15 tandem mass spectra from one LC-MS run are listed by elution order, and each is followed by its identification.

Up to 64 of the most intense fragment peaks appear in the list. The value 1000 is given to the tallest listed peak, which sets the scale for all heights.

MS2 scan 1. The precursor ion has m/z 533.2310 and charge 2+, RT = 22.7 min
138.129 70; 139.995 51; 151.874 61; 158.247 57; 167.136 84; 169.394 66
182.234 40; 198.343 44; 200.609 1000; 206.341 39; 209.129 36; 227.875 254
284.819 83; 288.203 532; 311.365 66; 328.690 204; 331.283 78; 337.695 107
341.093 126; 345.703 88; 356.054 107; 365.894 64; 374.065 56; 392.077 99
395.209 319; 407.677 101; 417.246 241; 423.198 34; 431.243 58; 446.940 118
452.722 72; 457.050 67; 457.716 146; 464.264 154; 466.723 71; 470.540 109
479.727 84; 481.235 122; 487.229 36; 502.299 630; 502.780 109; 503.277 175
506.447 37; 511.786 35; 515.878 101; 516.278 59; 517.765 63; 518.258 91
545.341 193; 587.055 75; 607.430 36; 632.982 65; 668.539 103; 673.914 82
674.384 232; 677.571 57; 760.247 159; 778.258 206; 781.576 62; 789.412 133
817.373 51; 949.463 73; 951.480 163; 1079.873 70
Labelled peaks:
288.203: y2
417.246: y3
545.341: y4
674.384: y5
337.695: y5++
789.412: y6
395.209: y6++
452.722: y7++
392.077: b3
778.258: b6
328.690: y5-H2O++
374.065: b3-H2O
760.247: b6-H2O
Proposed peptides:
* C[+58.0055]DDEKELR (90%)

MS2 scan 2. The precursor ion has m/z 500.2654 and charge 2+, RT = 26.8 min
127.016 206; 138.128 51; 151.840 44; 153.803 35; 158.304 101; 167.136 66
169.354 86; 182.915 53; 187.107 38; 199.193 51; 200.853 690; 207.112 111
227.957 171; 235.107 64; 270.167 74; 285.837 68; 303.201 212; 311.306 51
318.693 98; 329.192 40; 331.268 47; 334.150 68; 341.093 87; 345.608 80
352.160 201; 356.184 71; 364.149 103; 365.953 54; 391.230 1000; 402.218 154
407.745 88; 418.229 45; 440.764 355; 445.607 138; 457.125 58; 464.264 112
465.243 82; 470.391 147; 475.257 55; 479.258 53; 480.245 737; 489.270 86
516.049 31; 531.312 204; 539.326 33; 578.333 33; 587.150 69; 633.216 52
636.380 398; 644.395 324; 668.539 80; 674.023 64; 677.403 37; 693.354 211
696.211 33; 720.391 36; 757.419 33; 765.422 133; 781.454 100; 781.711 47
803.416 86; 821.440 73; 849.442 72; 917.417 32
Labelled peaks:
329.192: y3
539.326: y5
270.167: y5++
636.380: y6
318.693: y6++
765.422: y7
235.107: b2
364.149: b3
207.112: a2
Proposed peptides:
* YAEPPLGPR (90%)
Molecular formula: C46H70N12O13
Mass error: -2.3 ppm
Bonds covered: 4 of 8
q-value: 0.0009
Species: Bombyx mori

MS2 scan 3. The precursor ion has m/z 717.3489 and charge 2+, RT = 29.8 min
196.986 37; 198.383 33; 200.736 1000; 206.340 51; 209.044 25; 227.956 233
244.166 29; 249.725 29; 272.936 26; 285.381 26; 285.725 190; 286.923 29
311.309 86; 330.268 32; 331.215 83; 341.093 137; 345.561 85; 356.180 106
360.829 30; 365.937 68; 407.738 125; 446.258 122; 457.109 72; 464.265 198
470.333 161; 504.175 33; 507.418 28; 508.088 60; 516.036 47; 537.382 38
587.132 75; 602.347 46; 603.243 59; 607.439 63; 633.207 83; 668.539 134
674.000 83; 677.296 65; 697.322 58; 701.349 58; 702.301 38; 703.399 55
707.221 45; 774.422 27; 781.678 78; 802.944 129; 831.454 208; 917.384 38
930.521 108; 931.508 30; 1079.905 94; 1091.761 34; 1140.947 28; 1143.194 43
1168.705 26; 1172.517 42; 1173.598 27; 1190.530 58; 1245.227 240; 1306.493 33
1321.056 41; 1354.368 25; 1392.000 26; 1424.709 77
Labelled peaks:
244.166: y2
602.347: y6
703.399: y7
774.422: y8
831.454: y9
930.521: y10
1173.598: y13
504.175: b5
603.243: b6
1190.530: b13
1172.517: b13-H2O
Proposed peptides:
* C[+58.0055]VGGEVGATSSLAPK (90%)
Species: Bombyx mori

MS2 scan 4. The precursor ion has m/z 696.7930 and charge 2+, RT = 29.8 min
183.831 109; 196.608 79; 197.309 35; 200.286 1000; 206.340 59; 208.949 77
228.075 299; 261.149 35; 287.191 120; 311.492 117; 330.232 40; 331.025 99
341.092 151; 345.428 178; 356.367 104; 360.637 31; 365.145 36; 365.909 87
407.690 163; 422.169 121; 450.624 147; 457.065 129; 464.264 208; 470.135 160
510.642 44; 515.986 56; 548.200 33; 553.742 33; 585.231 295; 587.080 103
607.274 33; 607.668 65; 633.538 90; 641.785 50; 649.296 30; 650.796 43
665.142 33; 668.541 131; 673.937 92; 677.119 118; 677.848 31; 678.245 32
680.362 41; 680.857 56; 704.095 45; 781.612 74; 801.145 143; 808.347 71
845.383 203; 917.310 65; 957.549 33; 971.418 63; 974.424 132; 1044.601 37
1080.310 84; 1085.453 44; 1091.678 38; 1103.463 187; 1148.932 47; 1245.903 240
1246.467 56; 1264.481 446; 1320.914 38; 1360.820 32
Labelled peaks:
365.145: y3
422.169: y4
585.231: y5
845.383: y7
974.424: y8
1103.463: y9
1264.481: y10
548.200: b4
808.347: b6
971.418: b7
1085.453: b9
1246.467: b10
678.245: b5-NH3
Proposed peptides:
* KC[+58.0055]EEFIYGGC[+58.0055]K (90%)

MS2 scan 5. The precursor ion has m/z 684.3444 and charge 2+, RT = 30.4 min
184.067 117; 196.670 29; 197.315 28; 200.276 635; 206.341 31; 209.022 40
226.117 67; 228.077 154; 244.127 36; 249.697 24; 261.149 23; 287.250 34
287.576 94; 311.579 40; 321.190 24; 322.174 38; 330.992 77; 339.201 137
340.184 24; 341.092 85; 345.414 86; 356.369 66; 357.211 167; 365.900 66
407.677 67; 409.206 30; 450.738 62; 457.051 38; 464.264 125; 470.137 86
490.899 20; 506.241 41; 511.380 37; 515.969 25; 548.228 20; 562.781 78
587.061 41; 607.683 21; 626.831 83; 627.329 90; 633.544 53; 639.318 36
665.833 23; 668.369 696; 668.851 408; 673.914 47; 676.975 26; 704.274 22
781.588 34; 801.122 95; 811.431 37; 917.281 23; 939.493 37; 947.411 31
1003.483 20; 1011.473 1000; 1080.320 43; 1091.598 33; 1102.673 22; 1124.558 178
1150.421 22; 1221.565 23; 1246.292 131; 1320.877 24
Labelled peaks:
1011.473: y8
506.241: y8++
1124.558: y9
562.781: y9++
626.831: y10++
244.127: b2
357.211: b3
1221.565: b10
639.318: y5-H2O
226.117: b2-H2O
339.201: b3-H2O
340.184: b3-NH3
627.329: y10++ M+1
Proposed peptides:
* DKLPQEYEAFK (95%)
Molecular formula: C63H94N14O20
Mass error: -1.9 ppm
Bonds covered: 4 of 10
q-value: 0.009
Species: Bombyx mori

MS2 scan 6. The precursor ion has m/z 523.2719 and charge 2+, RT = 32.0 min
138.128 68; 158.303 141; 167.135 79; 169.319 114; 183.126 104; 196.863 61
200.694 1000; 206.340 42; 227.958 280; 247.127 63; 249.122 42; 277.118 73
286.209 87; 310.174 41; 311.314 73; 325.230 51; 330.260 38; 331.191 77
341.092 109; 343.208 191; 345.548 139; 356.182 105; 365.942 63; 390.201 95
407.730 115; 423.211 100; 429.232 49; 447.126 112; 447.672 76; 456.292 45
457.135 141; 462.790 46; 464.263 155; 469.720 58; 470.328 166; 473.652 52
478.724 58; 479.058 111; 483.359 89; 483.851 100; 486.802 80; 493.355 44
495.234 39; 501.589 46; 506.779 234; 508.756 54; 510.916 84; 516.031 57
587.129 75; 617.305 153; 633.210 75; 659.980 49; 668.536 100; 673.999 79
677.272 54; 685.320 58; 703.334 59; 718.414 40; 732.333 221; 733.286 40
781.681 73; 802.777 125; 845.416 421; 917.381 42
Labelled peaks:
343.208: y3
456.292: y4
617.305: y5
732.333: y6
845.416: y7
423.211: y7++
429.232: b4
703.334: b6
685.320: b6-H2O
286.209: a3
Proposed peptides:
* VTLDC[+58.0055]IPAR (90%)
Species: Bombyx mori

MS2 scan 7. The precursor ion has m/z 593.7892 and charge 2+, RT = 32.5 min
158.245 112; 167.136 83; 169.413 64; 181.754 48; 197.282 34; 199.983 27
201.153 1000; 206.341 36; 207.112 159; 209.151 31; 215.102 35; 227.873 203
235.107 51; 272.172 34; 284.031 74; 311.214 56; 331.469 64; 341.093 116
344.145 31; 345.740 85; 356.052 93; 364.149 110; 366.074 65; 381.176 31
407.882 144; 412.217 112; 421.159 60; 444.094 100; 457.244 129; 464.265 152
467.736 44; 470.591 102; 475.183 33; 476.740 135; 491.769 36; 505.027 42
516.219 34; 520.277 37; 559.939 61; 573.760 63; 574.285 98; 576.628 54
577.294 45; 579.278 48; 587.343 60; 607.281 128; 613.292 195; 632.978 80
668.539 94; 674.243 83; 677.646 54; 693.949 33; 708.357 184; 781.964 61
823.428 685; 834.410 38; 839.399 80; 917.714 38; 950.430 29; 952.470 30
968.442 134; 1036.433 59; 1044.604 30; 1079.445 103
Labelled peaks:
272.172: y2
613.292: y5
823.428: y7
412.217: y7++
952.470: y8
476.740: y8++
235.107: b2
364.149: b3
574.285: b5
467.736: y8-H2O++
207.112: a2
Proposed peptides:
* SFEPLPDEPR (90%)
Molecular formula: C53H79N13O18
Mass error: -2.3 ppm
Bonds covered: 4 of 9
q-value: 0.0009
Species: Bombyx mori

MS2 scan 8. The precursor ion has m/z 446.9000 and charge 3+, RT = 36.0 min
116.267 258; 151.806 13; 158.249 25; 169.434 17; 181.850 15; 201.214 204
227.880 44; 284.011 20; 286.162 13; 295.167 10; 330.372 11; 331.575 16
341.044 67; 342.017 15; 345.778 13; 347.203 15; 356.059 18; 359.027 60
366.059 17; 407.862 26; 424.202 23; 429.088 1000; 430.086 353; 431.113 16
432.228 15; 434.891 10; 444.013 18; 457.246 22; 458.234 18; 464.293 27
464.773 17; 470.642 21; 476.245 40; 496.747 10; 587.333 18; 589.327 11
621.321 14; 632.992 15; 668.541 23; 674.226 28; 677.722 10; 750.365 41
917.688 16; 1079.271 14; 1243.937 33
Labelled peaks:
347.203: y3
476.245: y4
589.327: y5
295.167: y5++
621.321: b5
750.365: b6
432.228: b7++
496.747: b8++
458.234: y4-H2O
286.162: y5-H2O++
Proposed peptides:
* KLDTYEIETAR (90%)
Molecular formula: C58H95N15O21
Mass error: -3.4 ppm
Bonds covered: 4 of 10
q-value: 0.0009
Species: Bombyx mori

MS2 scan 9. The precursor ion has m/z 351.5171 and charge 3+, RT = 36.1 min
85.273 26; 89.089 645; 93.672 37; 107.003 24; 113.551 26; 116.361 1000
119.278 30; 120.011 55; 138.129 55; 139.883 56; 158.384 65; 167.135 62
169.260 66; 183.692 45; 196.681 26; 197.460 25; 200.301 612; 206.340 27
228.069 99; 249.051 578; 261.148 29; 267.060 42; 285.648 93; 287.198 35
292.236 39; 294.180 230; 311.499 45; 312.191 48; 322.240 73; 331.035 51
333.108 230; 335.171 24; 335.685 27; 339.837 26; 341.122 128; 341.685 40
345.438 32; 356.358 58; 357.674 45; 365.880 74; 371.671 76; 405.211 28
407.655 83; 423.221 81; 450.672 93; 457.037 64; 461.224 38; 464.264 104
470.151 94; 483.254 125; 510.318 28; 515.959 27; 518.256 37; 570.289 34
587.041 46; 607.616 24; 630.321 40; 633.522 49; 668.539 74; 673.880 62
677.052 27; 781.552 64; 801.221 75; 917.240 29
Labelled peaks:
294.180: y2
423.221: y3
570.289: y4
285.648: y4++
312.191: b3
483.254: b5
630.321: b6
405.211: y3-H2O
461.224: y8-H2O++
Proposed peptides:
* LPTGNFEFK (90%)
Molecular formula: C50H73N11O14
Mass error: -4.1 ppm
Bonds covered: 4 of 8
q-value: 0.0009

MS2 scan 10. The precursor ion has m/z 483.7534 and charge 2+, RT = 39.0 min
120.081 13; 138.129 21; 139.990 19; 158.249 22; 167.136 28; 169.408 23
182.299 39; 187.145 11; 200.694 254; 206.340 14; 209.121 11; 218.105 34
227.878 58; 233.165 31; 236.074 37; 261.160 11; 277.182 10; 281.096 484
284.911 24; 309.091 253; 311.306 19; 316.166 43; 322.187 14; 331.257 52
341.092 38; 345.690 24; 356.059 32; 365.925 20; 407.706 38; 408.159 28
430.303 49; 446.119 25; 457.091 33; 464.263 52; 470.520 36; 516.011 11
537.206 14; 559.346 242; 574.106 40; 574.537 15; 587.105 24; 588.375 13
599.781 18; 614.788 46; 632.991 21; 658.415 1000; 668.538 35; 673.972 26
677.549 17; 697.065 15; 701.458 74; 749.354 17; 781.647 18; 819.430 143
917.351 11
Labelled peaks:
430.303: y4
559.346: y5
658.415: y6
819.430: y7
309.091: b2
408.159: b3
537.206: b4
749.354: b6
281.096: a2
120.081: imm. F
Proposed peptides:
* FC[+58.0055]VEVLAK (90%)

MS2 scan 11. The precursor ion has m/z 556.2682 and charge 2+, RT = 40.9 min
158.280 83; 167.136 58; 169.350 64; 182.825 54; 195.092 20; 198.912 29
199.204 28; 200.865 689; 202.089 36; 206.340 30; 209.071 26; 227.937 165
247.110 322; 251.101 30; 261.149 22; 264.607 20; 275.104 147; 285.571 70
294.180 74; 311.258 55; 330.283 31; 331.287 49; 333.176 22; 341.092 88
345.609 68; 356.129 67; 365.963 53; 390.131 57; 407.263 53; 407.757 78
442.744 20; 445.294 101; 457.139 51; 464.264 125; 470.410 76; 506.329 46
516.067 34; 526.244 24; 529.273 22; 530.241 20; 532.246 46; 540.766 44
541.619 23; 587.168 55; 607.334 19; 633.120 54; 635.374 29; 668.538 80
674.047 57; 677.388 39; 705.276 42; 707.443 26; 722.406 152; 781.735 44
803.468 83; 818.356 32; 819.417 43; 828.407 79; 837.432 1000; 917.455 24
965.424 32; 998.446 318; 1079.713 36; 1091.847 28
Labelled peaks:
294.180: y2
407.263: y3
506.329: y4
635.374: y5
722.406: y6
837.432: y7
998.446: y8
275.104: b2
390.131: b3
705.276: b6
818.356: b7
965.424: b8
819.417: y7-H2O
247.110: a2
Proposed peptides:
* IC[+58.0055]DSEVIFK (90%)
Species: Bombyx mori

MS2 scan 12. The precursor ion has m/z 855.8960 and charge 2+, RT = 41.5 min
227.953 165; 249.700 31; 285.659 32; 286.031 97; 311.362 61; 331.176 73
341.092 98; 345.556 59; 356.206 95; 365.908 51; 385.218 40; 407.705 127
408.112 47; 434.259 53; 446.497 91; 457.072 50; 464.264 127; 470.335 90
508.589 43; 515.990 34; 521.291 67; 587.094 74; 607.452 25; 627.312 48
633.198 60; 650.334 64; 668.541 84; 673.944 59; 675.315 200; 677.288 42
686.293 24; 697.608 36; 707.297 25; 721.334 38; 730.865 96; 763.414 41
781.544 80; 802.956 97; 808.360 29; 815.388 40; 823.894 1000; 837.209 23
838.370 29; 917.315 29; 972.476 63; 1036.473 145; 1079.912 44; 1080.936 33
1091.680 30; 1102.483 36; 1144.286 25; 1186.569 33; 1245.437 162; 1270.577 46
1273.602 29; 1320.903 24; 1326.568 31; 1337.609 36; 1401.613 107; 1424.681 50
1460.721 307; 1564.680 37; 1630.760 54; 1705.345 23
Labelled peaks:
675.315: y5
1326.568: y10
385.218: b3
808.360: b6
1036.473: b8
1270.577: b10
1401.613: b11
1564.680: b12
972.476: b8-CH4SO
1337.609: b11-CH4SO
823.894: precursor-CH4SO++
Proposed peptides:
* RLDM[Oxidation]FELDSFMYK (90%)
Molecular formula: C77H115N17O23S2
Mass error: -1.1 ppm
Bonds covered: 6 of 12
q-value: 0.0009

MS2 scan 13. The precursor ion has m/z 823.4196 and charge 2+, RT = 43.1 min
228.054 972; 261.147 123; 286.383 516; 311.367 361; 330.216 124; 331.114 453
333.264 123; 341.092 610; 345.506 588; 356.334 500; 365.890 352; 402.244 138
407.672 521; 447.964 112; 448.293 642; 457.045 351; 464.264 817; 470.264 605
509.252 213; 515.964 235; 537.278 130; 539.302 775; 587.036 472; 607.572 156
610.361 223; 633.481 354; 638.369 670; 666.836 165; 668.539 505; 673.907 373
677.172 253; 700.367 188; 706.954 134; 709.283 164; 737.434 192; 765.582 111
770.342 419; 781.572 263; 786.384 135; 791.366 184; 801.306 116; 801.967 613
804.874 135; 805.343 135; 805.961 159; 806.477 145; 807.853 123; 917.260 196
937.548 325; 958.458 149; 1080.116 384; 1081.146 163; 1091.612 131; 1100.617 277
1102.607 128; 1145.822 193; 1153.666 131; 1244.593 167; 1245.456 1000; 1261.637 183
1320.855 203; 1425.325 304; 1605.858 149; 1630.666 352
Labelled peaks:
402.244: y3
539.302: y4
638.369: y5
737.434: y6
937.548: y8
1100.617: y9
1261.637: y10
666.836: y11++
709.283: b6
1244.593: b11
Proposed peptides:
* IAEAC[+58.0055]YISVVHNIR (90%)

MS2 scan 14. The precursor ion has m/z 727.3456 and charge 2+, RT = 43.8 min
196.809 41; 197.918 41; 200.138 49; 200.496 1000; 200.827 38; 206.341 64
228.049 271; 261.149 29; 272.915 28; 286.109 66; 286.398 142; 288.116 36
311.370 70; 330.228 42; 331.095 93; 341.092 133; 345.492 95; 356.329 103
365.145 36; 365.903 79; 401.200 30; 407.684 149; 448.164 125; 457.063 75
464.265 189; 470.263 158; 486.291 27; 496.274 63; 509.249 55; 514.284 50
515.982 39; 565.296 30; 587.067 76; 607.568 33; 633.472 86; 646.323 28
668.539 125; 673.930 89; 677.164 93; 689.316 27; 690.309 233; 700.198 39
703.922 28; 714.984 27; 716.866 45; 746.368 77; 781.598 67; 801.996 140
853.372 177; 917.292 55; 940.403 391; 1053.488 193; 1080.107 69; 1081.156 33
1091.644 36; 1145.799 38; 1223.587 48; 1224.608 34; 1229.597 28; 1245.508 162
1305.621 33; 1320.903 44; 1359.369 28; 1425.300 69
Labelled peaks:
365.145: y3
690.309: y6
853.372: y7
940.403: y8
1053.488: y9
1223.587: y11
288.116: b3
401.200: b4
514.284: b5
496.274: b5-H2O
746.368: b7-H2O
486.291: a5
Proposed peptides:
* TEGLLSYPEVC[+58.0055]GK (90%)

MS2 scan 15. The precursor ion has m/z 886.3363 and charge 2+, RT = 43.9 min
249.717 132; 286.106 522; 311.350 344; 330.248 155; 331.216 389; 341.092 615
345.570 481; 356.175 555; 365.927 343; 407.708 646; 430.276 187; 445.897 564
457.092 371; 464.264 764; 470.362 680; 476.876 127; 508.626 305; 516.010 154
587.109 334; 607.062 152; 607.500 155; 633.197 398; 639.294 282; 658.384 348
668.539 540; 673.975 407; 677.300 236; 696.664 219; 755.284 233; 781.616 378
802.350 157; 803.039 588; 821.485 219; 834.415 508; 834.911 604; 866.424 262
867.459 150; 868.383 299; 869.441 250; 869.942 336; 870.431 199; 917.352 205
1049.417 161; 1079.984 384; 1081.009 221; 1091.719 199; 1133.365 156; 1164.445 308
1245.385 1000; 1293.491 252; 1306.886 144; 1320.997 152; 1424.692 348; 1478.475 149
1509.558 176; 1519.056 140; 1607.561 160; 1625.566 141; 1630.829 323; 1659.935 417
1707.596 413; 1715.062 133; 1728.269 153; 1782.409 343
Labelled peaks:
1049.417: y8
1164.445: y9
1293.491: y10
1509.558: y12
755.284: y12++
1478.475: b12
1625.566: b13
Proposed peptides:
* DFSEEDC[+58.0055]SYTDQFK (90%)
Species: Bombyx mori

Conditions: This one is from Bombyx mori. Protein digestion was performed with trypsin. Tandem mass spectra were obtained on LTQ Orbitrap.